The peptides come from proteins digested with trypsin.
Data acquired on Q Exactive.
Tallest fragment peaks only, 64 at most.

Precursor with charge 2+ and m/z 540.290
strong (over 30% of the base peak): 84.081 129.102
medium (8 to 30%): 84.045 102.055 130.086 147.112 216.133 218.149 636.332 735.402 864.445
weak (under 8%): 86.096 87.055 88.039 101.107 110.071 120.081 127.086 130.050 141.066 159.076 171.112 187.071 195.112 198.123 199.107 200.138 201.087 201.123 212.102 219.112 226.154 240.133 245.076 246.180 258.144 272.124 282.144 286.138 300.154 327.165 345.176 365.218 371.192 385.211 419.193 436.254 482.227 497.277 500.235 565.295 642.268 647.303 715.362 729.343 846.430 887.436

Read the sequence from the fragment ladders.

Precursor (2+) at m/z 540.290: neutral mass 1078.565 Da.

We read the y series from the C-terminus, starting from water plus a proton (19.018):
y1 147.112: +128.094 = K
y2 218.149: +71.037 = A
y3 365.218: +147.069 = F
y4 436.254: +71.036 = A
y5 565.295: +129.041 = E
y6 636.332: +71.037 = A
y7 735.402: +99.070 = V
y8 864.445: +129.043 = E
The last y ion falls 215.13 short of MH+, which corresponds to possibly K + S

b series, N-terminal end first, starting from the mass of a proton (1.007):
b2 216.133: +215.126 = possibly K + S
b3 345.176: +129.043 = E
b(n) 715.362: +370.186 = residues left unassigned
MH+ minus water minus the last b ion: 346.20 = residues left unassigned

Sequence with mass gaps: [215.126]EVAEAFAK.

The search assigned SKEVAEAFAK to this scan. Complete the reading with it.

215.126 Da is SK, whose residues add up to 215.127.
Its calculated mass is 1078.566 Da, and the precursor gives 1078.565.

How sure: near certain, 99%
Assignments: 84.05 -> immonium E-H2O, 84.08 -> immonium K-NH3, 101.11 -> immonium K, 102.06 -> immonium E, 120.08 -> immonium F, 129.10 -> y1-H2O, 130.09 -> y1-NH3, 147.11 -> y1, 198.12 -> b2-H2O, 199.11 -> b2-NH3, 200.14 -> y2-H2O, 201.12 -> y2-NH3, 216.13 -> b2, 218.15 -> y2, 258.14 -> b5^2, 272.12 -> internal AEA, 282.14 -> internal EVA-H2O, 300.15 -> internal EVA, 327.17 -> b3-H2O, 345.18 -> b3, 365.22 -> y3, 371.19 -> internal VAEA, 419.19 -> internal AEAF, 436.25 -> y4, 565.30 -> y5, 636.33 -> y6, 715.36 -> b7, 735.40 -> y7, 846.43 -> y8-H2O, 864.45 -> y8